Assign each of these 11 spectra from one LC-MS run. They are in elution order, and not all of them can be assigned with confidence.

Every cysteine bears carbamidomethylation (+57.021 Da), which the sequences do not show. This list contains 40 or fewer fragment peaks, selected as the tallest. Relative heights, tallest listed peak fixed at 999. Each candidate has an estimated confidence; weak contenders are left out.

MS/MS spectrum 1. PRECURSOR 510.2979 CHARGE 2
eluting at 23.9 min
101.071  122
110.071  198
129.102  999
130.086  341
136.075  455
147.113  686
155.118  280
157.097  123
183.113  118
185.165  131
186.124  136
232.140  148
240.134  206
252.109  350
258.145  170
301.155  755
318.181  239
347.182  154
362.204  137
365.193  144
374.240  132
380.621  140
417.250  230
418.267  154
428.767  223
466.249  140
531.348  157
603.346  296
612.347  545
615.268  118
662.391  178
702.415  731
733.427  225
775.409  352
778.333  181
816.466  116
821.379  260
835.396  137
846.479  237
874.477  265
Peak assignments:
immonium Q: 101.071
y1-H2O: 129.102
y1-NH3: 130.086
immonium Y: 136.075
y1: 147.113
b2-NH3: 301.155
b2: 318.181
y3: 362.204
b3: 417.250
y5: 603.346
y6: 702.415
Match: [Delta:H(2)C(2)]-YKVIQNTK (75%)

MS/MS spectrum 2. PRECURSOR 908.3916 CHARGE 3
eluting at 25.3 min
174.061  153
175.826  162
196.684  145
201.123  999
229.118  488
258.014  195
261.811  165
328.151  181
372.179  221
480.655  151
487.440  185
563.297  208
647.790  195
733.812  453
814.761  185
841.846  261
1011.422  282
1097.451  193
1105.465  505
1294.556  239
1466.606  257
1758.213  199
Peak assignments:
a2: 201.123
b2: 229.118
y4: 563.297
y11^2: 647.790
y13^2: 733.812
y15^2: 841.846
y18-NH3^2: 1011.422
y20^2: 1105.465
y11: 1294.556
y13: 1466.606
Match: DIEGVGNQLDTDGDGRGDACDNCK[Methyl]K (25%)

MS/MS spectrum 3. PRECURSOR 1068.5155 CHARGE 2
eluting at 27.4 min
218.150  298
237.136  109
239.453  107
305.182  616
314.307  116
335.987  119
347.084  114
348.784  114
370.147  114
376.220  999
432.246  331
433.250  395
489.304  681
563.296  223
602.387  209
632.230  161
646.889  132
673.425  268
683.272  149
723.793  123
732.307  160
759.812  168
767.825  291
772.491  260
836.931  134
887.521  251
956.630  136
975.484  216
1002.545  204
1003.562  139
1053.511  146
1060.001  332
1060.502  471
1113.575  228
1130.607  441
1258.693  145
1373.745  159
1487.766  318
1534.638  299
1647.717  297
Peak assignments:
y2: 218.150
y3: 305.182
y4: 376.220
y5: 489.304
y6: 602.387
b6-NH3: 632.230
y7: 673.425
b13-NH3^2: 723.793
b13^2: 732.307
b14^2: 767.825
y8: 772.491
y16^2: 836.931
y9: 887.521
y18^2: 975.484
y10: 1002.545
parent-NH3^2: 1060.001
parent-NH3^2 M+1: 1060.502
y11-NH3: 1113.575
y11: 1130.607
y12: 1258.693
y14: 1487.766
b14: 1534.638
b15: 1647.717
Match: GEYNNANN[Deamidated]KQDDVAIIASAK (80%); GEYNNAN[Deamidated]NKQDDVAIIASAK (15%)
Localization is not certain.
Organism: Flavobacterium johnsoniae

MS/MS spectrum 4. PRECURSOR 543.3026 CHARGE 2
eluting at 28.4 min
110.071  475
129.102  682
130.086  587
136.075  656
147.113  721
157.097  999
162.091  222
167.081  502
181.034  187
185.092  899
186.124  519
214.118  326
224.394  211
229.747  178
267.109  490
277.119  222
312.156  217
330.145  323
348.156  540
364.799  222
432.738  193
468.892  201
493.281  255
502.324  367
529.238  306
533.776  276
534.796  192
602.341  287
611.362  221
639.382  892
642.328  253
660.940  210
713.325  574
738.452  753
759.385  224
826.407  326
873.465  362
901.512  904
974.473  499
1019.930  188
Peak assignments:
immonium H: 110.071
y1-H2O: 129.102
y1-NH3: 130.086
immonium Y: 136.075
y1: 147.113
a2: 157.097
b2-H2O: 167.081
b2: 185.092
int(HE): 267.109
b3-H2O: 330.145
b3: 348.156
y4: 502.324
int(YVHE): 529.238
parent-NH3^2: 534.796
y5: 639.382
b6: 713.325
y6: 738.452
b7: 826.407
y7: 901.512
Match: [Delta:H(2)C(2)]-ASYVHELIK (85%)
Mods: an acetaldehyde adduct on the N-terminus; Precursor error: -1.0 ppm; Organism: Flavobacterium johnsoniae

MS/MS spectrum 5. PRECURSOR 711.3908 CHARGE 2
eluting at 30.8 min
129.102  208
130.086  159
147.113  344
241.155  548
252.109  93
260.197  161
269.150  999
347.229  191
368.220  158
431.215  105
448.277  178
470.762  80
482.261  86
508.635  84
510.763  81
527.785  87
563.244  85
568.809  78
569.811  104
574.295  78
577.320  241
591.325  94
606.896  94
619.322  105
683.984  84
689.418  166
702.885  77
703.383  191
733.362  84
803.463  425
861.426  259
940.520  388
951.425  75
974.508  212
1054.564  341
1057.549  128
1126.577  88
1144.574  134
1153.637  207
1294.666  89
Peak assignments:
y1-H2O: 129.102
y1-NH3: 130.086
y1: 147.113
a2: 241.155
int(NH): 252.109
y2: 260.197
b2: 269.150
y3: 347.229
b3: 368.220
b8^2: 431.215
y4: 448.277
y9^2: 470.762
b4: 482.261
y10^2: 527.785
y11-NH3^2: 568.809
y11^2: 577.320
a5: 591.325
b5: 619.322
y7: 689.418
b6: 733.362
y8: 803.463
b8: 861.426
y9: 940.520
b9: 974.508
y10: 1054.564
b10-H2O: 1057.549
b11-H2O: 1144.574
y11: 1153.637
Match: [Delta:H(2)C(2)]-LEVNHNGALTSLK (75%)

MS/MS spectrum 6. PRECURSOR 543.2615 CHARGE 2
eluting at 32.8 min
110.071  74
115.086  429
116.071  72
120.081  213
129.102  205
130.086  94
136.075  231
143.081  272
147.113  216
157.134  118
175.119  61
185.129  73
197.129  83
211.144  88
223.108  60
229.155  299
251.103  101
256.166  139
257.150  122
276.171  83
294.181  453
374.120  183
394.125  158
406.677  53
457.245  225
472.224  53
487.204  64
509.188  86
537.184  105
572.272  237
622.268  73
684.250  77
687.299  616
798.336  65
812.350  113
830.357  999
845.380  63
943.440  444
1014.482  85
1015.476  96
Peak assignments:
a2: 115.086
immonium F: 120.081
y1-H2O: 129.102
y1-NH3: 130.086
immonium Y: 136.075
b2: 143.081
y1: 147.113
int(AL-CO): 157.134
int(AL): 185.129
int(LE[Methyl]-CO): 229.155
b3: 256.166
int(LE[Methyl]): 257.150
y2-H2O: 276.171
y2: 294.181
int(E[Methyl]DD): 374.120
int(DDY): 394.125
y6-H2O^2: 406.677
y3: 457.245
y7^2: 472.224
int(LE[Methyl]DD): 487.204
int(E[Methyl]DDY): 537.184
y4: 572.272
y5: 687.299
y6-H2O: 812.350
y6: 830.357
y7: 943.440
y8: 1014.482
y8 M+1: 1015.476
Match: AALE[Methyl]DDYFK (90%)
Mods: methylation on E4; Elemental formula: C50H72N10O17; Precursor error: +0.7 ppm; Organism: Flavobacterium johnsoniae

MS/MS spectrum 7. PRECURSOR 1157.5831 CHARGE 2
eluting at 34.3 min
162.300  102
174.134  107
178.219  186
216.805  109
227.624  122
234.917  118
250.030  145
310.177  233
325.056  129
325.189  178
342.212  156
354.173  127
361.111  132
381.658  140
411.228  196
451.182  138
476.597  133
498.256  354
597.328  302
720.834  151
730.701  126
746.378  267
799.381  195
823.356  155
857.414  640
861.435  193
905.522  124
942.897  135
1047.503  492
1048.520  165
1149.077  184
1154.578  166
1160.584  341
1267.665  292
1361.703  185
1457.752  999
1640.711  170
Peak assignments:
y2: 310.177
b3-NH3: 325.189
b3: 342.212
y3: 411.228
int(TFSD): 451.182
y4: 498.256
y5: 597.328
y7: 799.381
b8: 857.414
y9: 1047.503
parent-NH3^2: 1149.077
b11: 1154.578
y10: 1160.584
b12: 1267.665
y13: 1457.752
Match: KNVSENGQPSLITFSDVSTYK (90%)
Mods: none; Elemental formula: C101H160N26O36; Precursor error: +1.2 ppm; Organism: Flavobacterium johnsoniae

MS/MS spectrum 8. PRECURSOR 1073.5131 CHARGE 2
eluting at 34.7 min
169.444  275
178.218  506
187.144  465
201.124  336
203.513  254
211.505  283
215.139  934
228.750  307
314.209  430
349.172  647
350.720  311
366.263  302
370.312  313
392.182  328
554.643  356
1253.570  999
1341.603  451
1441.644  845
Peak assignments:
a2: 187.144
int(VT): 201.124
b2: 215.139
b3: 314.209
y3: 349.172
int(VEY): 392.182
y11: 1253.570
y13: 1441.644
Match: TIVEYVTSPNTDYSQVSDK (90%)
Mods: none; Elemental formula: C93H144N22O36; Precursor error: +0.1 ppm; Organism: Flavobacterium johnsoniae

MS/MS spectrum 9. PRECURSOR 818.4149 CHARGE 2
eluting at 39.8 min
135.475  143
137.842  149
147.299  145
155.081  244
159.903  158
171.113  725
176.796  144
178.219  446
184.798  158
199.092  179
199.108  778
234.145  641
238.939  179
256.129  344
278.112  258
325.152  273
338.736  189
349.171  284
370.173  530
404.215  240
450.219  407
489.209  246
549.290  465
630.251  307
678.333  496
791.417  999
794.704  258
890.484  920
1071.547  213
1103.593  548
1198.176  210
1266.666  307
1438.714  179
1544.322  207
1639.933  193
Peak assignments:
a2: 171.113
b2: 199.108
y2: 234.145
b3: 256.129
int(NY): 278.112
y3: 349.171
b4: 370.173
y4: 450.219
y5: 549.290
b6-NH3: 630.251
y6: 678.333
y7: 791.417
y8: 890.484
y10: 1103.593
y11: 1266.666
Match: [Delta:H(2)C(2)]-TAGNYNVVLEVTDSK (80%)

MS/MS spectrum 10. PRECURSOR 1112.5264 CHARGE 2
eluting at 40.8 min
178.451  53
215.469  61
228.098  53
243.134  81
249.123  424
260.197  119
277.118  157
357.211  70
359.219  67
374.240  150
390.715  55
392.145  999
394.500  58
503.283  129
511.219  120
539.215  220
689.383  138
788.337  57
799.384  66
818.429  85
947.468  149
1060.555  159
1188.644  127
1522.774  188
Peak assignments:
int(LE): 243.134
a2: 249.123
y2: 260.197
b2: 277.118
y3-NH3: 357.211
y3: 374.240
b3: 392.145
y4: 503.283
a4: 511.219
b4: 539.215
y6: 689.383
y7: 818.429
y8: 947.468
y9: 1060.555
y10: 1188.644
y13: 1522.774
Match: [Delta:H(2)C(2)]-SYDFYGNYKLEESVENLK (90%)
Mods: an acetaldehyde adduct on the N-terminus; Precursor error: +0.5 ppm; Organism: Flavobacterium johnsoniae

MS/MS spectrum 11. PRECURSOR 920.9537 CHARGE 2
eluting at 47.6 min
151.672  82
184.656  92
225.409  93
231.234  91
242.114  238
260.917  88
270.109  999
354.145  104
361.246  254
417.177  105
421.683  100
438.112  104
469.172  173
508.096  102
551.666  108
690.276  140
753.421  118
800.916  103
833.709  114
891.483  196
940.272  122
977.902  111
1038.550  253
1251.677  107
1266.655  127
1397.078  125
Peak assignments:
a2: 242.114
b2: 270.109
y3: 361.246
b3: 417.177
b6: 690.276
y8: 891.483
y9: 1038.550
y11: 1266.655
Match: [Delta:H(2)C(2)]-ENFSADIFNSDTITLK (40%)

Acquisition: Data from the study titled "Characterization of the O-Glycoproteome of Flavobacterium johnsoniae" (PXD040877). Derived from Flavobacterium johnsoniae UW101. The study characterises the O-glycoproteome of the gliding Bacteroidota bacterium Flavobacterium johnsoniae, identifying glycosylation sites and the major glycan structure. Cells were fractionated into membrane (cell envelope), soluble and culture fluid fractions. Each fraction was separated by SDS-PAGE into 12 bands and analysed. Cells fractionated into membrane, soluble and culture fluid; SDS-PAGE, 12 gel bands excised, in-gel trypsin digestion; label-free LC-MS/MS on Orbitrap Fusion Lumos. The sample: strain: UW101; extract: SDS-PAGE gel bands, trypsin digest. enzyme=trypsin. The instrument in this experiment was Orbitrap Fusion Lumos.